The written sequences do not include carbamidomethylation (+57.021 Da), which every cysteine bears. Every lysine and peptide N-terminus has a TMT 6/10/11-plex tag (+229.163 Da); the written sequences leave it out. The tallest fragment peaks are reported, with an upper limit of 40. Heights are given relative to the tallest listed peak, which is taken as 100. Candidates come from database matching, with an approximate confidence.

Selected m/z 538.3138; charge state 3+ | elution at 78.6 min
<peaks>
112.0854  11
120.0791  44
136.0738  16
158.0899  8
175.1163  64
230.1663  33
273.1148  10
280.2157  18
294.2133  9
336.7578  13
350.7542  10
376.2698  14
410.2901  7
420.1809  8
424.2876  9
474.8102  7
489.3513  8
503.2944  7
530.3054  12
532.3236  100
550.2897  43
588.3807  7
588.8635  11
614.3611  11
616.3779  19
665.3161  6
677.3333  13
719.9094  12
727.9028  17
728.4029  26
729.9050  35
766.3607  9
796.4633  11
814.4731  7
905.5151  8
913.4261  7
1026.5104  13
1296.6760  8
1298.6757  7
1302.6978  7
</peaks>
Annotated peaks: 175.1163 is y1 +R, 550.2897 is y4 +LFD, 665.3161 is y5 +D, 766.3607 is y6 +T, 913.4261 is y7 +F, 1026.5104 is y8 +L, 294.2133 is b1++ +K, 350.7542 is b2++ +L, 424.2876 is b3++ +F, 474.8102 is b4++ +T, 532.3236 is b5++ +D, 588.8635 is b6++ +L, 719.9094 is b8++ +FD, 158.0899 is y1-NH3, 273.1148 is y2-NH3, 420.1809 is y3-NH3, 112.0854 is imm. R-NH3, 120.0791 is imm. F, 230.1663 is cleaved tag
Top hit: KLFTDLFDR - almost certain
Chemical formula: C70[13C]8H123N15[15N]2O19
Mass error: -12.0 ppm
Share of listed intensity explained: 60%
Measured neutral mass: 1611.920 Da
Order not fixed by the main ion series: F7-D8

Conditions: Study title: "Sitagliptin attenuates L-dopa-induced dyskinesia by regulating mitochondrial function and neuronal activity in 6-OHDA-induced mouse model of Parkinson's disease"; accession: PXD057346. The specimen is from Mus musculus. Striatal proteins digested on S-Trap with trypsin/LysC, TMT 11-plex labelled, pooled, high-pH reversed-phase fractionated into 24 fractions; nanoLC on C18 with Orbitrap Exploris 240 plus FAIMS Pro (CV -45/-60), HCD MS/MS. Sample conditions: run type: fraction series; material: striatum; mixed conditions: vehicle + L-dopa and sitagliptin + L-dopa; fraction: fraction 01. enzyme=trypsin. The instrument was Orbitrap Exploris 240, and the fragmentation method was HCD.